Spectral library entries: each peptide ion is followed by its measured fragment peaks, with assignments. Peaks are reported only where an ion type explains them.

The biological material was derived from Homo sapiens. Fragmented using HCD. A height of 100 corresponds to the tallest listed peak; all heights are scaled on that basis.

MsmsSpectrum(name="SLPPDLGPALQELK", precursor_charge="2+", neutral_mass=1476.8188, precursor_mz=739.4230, ms2={129.103: (1, "y1-H2O"), 147.114: (2, "y1"), 173.130: (3, "a2"), 201.125: (3, "b2"), 213.089: (1, "internal PD"), 260.199: (4, "y2"), 310.143: (3, "internal PPD"), 423.226: (1, "internal LPPD"), 517.302: (1, "y4"), 590.836: (7, "y11²⁺"), 639.363: (100, "y12²⁺"), 798.479: (3, "y7"), 855.501: (5, "y8"), 968.581: (2, "y9"), 1083.609: (2, "y10"), 1180.669: (9, "y11"), 1277.729: (3, "y12")})
Estimated probability: 99%